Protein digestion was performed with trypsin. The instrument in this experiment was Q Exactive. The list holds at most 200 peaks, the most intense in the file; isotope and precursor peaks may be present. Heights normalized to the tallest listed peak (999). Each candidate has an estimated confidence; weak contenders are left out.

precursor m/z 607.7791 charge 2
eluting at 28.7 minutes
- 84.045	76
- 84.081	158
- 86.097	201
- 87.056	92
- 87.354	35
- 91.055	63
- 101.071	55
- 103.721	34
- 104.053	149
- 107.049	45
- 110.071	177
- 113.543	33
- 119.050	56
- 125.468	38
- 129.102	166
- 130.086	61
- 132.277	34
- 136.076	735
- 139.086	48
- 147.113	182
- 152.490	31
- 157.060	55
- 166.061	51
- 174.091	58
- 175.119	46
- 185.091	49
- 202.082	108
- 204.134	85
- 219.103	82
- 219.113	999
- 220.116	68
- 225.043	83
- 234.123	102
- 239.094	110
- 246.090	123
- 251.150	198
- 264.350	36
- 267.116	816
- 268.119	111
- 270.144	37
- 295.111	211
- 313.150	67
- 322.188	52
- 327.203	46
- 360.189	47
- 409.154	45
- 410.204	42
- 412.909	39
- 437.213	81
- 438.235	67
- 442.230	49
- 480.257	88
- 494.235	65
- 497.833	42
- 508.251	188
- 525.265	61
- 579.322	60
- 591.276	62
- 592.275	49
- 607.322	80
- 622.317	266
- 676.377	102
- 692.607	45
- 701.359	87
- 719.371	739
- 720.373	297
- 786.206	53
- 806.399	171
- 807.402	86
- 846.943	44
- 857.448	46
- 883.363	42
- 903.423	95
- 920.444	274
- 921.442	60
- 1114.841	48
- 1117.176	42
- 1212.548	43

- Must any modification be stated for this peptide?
  No, none.

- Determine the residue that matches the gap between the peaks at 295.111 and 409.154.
  The difference is 114.043, which corresponds to asparagine (N), residue mass 114.043.

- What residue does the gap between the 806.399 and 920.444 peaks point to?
  The separation is 114.045, consistent with asparagine (N) at residue mass 114.043.

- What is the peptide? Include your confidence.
  YMNSPPSQYK
Confidence: firm, 99%
Competing matches: n/a

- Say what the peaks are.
  84.045 [Q-NH3 immonium], 84.081 [K-NH3 immonium], 87.056 [N immonium], 101.071 [Q immonium], 104.053 [M immonium], 129.102 [y1-H2O], 130.086 [y1-NH3], 136.076 [Y immonium], 147.113 [y1], 185.091 [internal-SP], 202.082 [internal-NS], 246.090 [internal-MN], 267.116 [a2], 268.119 [a2+i], 295.111 [b2], 313.150 [internal-PSQ], 360.189 [y6²⁺], 409.154 [b3], 410.204 [internal-PPSQ], 438.235 [y3], 525.265 [y4], 622.317 [y5], 701.359 [y6-H2O], 719.371 [y6], 720.373 [y6+i], 806.399 [y7], 807.402 [y7+i], 903.423 [y8-NH3], 920.444 [y8], 921.442 [y8+i]

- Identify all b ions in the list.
  b2 and b3.